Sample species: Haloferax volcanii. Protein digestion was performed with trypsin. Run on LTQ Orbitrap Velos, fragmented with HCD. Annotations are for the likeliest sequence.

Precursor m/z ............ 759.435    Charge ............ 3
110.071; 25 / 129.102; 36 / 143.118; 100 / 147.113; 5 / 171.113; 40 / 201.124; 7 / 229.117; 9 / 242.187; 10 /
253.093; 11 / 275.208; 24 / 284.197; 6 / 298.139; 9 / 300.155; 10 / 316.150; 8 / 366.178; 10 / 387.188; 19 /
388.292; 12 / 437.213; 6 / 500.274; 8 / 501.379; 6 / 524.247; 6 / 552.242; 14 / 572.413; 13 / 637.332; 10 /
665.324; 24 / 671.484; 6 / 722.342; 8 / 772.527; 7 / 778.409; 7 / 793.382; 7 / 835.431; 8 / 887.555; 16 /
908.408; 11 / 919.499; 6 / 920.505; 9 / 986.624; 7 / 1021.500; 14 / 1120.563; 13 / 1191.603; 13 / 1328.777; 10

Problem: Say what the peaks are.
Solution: 147.113 is y1+ +K, 275.208 is y2+ +K, 388.292 is y3+ +I, 501.379 is y4+ +I, 572.413 is y5+ +A, 671.484 is y6+ +V, 772.527 is y7+ +T, 887.555 is y8+ +D, 986.624 is y9+ +V, 1328.777 is y13+, 171.113 is b2+ +AV, 284.197 is b3+ +L, 835.431 is b8+, 1191.603 is b12+, 129.102 is y1-H2O+, 143.118 is a2+, 201.124 is int. TV, 229.117 is int. LD, 242.187 is int. IK, 253.093 is int. DH, 298.139 is int. VDT-H2O, 300.155 is int. LDA, 316.150 is int. VDT, 366.178 is int. LDH, 387.188 is int. DTVA, 437.213 is int. ALDH, 110.071 is H immonium

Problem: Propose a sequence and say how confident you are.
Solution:
1. AVLDALDHIGADVVDTVAIIKK (99%)

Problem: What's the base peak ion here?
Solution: The signal at m/z 143.118 is annotated a2+: the first 2 residues (AV), charge 1+, minus CO.

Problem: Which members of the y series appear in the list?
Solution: y1, y2, y3, y4, y5, y6, y7, y8, y9 and y13.